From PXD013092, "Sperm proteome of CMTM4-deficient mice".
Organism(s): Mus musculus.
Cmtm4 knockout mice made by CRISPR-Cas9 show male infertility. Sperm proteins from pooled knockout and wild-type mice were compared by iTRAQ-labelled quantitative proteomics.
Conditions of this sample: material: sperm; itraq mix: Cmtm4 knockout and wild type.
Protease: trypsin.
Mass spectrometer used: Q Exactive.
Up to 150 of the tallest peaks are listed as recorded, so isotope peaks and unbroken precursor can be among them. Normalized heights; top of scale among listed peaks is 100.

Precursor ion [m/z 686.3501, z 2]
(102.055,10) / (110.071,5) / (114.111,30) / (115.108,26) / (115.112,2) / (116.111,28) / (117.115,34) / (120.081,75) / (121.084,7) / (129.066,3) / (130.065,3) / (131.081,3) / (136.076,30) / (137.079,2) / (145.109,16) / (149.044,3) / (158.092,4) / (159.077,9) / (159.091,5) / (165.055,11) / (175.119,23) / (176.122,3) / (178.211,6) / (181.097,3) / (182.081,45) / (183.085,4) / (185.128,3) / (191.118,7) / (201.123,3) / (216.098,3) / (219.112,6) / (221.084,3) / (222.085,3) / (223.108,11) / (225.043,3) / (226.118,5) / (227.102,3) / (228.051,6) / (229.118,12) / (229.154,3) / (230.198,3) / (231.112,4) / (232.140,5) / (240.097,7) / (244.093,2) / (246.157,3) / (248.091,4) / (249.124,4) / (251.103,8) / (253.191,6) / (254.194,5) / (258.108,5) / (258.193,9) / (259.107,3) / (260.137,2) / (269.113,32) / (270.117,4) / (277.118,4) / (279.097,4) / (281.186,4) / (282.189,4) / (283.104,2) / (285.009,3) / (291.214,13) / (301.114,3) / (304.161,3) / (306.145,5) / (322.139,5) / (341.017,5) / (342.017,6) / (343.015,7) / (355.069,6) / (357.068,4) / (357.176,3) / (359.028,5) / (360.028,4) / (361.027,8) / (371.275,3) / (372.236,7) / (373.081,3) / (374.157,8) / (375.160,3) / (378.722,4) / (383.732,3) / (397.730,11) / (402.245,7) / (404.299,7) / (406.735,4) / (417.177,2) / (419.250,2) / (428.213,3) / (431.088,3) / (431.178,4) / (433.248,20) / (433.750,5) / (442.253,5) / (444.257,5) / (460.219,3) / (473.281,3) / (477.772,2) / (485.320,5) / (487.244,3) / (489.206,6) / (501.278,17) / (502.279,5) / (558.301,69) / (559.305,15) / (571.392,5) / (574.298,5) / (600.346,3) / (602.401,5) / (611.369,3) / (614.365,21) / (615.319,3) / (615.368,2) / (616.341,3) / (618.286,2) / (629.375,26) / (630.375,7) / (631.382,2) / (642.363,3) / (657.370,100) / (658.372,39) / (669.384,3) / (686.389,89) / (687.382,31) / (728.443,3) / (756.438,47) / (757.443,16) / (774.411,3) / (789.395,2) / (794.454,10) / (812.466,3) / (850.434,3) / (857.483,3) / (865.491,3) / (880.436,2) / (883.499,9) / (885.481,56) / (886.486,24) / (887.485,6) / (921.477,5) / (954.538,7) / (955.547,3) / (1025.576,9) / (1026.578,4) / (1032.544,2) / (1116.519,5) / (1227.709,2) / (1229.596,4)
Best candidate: [iTRAQ4plex]-LNEGVVEFASY
Confidence: very high, 99%
Modified residues: an iTRAQ 4-plex tag on the N-terminus
Intensity explained: 60%
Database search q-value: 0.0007
From protein: Serine/arginine-rich splicing factor 5 (Srsf5, O35326)
Organism: Mus musculus
Precursor neutral mass: 1370.686 Da
Residues the ladder does not order: none
Interpreted peaks: imm E at 102.06, tag reporter at 114.11, tag reporter at 115.11, tag reporter at 115.11, tag reporter at 116.11, tag reporter at 117.12, imm F at 120.08, imm F M+1 at 121.08, AS-CO internal at 131.08, imm Y at 136.08, imm Y M+1 at 137.08, cleaved tag at 145.11, AS internal at 159.08, y1 at 182.08, y1 M+1 at 183.09, FA-CO internal at 191.12, VE-CO internal at 201.12, NE-CO internal at 216.10, FA internal at 219.11, VE internal at 229.12, a1 at 230.20, NE internal at 244.09, EF-CO internal at 249.12, y2-H2O at 251.10, b1 at 258.19, EF-H2O internal at 259.11, y2 at 269.11, y2 M+1 at 270.12, EF internal at 277.12, NEG-H2O internal at 283.10, NEG internal at 301.11, FAS internal at 306.15, y3-H2O at 322.14, b2 at 372.24, a3 at 473.28, b3 at 501.28, b3 M+1 at 502.28, b4 at 558.30, b4 M+1 at 559.31, a5 at 629.38, a5 M+1 at 630.38, a5 M+2 at 631.38, b5 at 657.37, b5 M+1 at 658.37, a6 at 728.44, b6 at 756.44, b6 M+1 at 757.44, a7 at 857.48, b7 at 885.48, b7 M+1 at 886.49, b7 M+2 at 887.49, b8 at 1032.54